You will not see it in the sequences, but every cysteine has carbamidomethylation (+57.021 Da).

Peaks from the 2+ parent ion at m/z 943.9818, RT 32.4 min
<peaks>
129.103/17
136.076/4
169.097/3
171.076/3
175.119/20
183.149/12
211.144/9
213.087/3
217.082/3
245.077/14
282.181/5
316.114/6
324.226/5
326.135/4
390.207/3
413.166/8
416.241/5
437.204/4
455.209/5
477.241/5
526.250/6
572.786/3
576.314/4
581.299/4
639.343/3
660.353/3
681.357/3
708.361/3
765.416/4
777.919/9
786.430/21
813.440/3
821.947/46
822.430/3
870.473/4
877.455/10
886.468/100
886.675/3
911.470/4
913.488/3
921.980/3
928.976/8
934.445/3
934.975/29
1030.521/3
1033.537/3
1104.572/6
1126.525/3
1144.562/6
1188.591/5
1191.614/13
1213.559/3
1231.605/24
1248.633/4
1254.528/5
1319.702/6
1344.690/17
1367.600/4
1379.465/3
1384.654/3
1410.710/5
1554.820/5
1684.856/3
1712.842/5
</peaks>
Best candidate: DEAPIISNSERVVSSQR
Match confidence: 0.99
PTMs: none
Precursor error: -0.2 ppm
Observed mass: 1885.949 Da
Peak identities:
int. AP	169.10
y1	175.12
int. PI-CO	183.15
int. PI	211.14
a2	217.08
b2	245.08
int. API	282.18
b3	316.11
int. PII	324.23
y3	390.21
b4	413.17
y4	477.24
b5	526.25
y10-NH3^2+	572.79
y5	576.31
y10^2+	581.30
y12^2+	681.36
b7-H2O	708.36
y14-NH3^2+	777.92
y14^2+	786.43
y15-NH3^2+	813.44
y15^2+	821.95
y16-H2O^2+	877.46
y16^2+	886.47
prec-H2O^2+	934.98
y9-NH3	1030.52
y10-NH3	1144.56
y11-NH3	1231.61
y11	1248.63
y12-NH3	1344.69
b13	1410.71
y14-NH3	1554.82
a16	1684.86
b16	1712.84

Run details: Recorded for this sample: run type: standard. Which fragmentation method? HCD. The peptides are synthetic standards.